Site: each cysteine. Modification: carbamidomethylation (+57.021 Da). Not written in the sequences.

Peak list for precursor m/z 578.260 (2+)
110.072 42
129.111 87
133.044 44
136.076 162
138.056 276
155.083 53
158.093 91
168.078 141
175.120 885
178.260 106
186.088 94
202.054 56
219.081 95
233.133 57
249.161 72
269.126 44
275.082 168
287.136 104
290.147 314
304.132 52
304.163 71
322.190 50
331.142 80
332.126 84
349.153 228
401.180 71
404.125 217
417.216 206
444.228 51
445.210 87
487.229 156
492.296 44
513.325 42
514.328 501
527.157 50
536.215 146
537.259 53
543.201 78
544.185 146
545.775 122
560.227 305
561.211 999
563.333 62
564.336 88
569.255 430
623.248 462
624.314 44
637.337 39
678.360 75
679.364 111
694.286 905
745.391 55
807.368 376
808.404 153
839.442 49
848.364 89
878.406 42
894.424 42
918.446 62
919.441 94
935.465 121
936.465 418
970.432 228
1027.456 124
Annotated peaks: y6 at 694.29, y1 at 175.12, y5 at 623.25, parent-H2O^2+ at 569.26, y7 at 807.37, y2 at 290.15, b3 at 349.15, y8 at 970.43, immonium Y at 136.08, y4 at 536.22, b2-H2O at 168.08, y9 at 1027.46, b2 at 186.09, a2 at 158.09, b8-H2O at 848.36, b4-NH3 at 445.21, b3-NH3 at 332.13, b3-H2O at 331.14, b4-H2O at 444.23
Shortlist:
1. QGYIASMDDR (confidence 99%)
Modifications: none; Molecular formula: C47H74N14O18S; Calculated mass: 1154.5026 Da; Intensity explained: 46%; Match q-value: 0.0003; Protein match: Hypothetical conserved protein (RHE_CH03636, Q2K445); Position in protein: 47-56; Species: Rhizobium etli
Further peaks fit a co-eluting peptide: AM[+15.9949]QEDAAVFR [z=2] - b2 at 219.08, y2 at 322.19, y4 at 492.30, y5 at 563.33, y6 at 678.36, y8 at 935.47

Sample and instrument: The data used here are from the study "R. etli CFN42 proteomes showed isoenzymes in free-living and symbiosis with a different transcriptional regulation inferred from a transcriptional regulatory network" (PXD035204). Origin (species): Rhizobium etli CFN 42. Conditions of this sample: strain: CFN42; material: bacteroids from root nodules; setting: symbiosis with Phaseolus vulgaris; time: 18 days post-inoculation. Digestion: trypsin. Instrument = LTQ; fragmentation = HCD.